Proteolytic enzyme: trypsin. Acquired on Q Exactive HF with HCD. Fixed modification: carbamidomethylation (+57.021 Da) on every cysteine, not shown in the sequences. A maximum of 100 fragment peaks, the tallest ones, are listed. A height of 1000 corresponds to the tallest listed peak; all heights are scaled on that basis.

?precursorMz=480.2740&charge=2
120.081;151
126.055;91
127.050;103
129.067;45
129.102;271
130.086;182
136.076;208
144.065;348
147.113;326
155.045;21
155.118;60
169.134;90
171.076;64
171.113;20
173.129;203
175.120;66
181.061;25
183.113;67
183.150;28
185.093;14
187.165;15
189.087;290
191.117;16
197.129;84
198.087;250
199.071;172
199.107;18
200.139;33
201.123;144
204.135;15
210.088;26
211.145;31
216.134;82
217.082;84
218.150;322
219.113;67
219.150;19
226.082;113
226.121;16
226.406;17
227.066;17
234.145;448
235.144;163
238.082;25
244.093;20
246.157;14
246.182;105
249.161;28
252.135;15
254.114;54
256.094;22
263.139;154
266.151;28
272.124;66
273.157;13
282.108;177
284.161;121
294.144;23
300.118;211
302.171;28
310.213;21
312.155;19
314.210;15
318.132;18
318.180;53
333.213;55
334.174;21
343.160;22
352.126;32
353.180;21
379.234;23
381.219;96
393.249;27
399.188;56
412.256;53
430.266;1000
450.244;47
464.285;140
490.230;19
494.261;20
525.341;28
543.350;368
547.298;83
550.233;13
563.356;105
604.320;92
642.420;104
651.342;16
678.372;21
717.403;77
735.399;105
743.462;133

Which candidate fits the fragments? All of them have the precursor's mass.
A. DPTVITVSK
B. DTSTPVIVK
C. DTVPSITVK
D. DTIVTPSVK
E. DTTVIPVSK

Choice E, DTTVIPVSK. How many b and y ions match? 3 for A, 4 for B, 4 for C, 6 for D and 9 for E.

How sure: secure
Fragment annotation: 129.102 (y1-H2O), 130.086 (y1-NH3), 147.113 (y1), 169.134 (PV-CO internal), 173.129 (TV-CO internal), 183.113 (TV-H2O internal), 183.150 (IP-CO internal), 189.087 (a2), 197.129 (PV internal), 199.071 (b2-H2O), 201.123 (TV internal), 211.145 (IP internal), 216.134 (y2-H2O), 217.082 (b2), 234.145 (y2), 266.151 (PVS-H2O internal), 284.161 (PVS internal), 300.118 (b3-H2O), 302.171 (TTV internal), 310.213 (VIP internal), 314.210 (TVI internal), 318.132 (b3), 333.213 (y3), 399.188 (b4-H2O), 412.256 (y4-H2O), 430.266 (y4), 525.341 (y5-H2O), 543.350 (y5), 642.420 (y6), 743.462 (y7)